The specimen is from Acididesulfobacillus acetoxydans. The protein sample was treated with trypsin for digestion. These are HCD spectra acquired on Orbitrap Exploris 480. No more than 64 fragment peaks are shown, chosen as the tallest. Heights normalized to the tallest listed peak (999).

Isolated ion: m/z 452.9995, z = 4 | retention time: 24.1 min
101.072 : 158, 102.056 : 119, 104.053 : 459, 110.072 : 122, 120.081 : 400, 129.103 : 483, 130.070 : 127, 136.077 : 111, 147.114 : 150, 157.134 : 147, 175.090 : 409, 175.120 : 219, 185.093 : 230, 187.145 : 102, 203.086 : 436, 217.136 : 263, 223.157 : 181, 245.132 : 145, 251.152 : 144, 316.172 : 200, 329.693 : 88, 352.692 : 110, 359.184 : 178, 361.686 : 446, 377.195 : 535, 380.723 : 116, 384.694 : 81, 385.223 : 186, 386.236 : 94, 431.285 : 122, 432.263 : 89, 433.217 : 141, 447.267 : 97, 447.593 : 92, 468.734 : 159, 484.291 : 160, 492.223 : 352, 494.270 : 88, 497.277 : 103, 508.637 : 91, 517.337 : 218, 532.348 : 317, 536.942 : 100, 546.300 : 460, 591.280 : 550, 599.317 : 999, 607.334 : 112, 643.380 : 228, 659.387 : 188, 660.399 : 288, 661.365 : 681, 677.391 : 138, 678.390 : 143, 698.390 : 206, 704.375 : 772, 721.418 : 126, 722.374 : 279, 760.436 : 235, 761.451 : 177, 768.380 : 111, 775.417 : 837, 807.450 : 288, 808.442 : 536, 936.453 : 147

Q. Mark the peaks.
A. [(101.07, "Imm-Q"), (110.07, "Imm-H"), (120.08, "Imm-F"), (175.12, "y(1)"), (380.72, "y(6)²⁺"), (384.69, "b(7)²⁺"), (433.22, "b(8)²⁺"), (468.73, "b(9)²⁺"), (546.30, "y(4)"), (607.33, "y(11)²⁺"), (659.39, "y(5)"), (760.44, "y(6)"), (768.38, "b(7)"), (936.45, "b(9)")]

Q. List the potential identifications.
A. PTIHFDGPALTIDQKR (prob. 99%)

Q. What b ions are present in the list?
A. b7, b8 and b9.

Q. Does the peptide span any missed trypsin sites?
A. 1 left uncut: after K15.

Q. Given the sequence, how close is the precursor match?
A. The deviation from the calculated m/z of 452.9968 is +6.0 ppm.

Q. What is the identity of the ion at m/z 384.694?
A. The peak at m/z 384.694 is b(7)²⁺: the first 7 residues (PTIHFDG), charge 2+.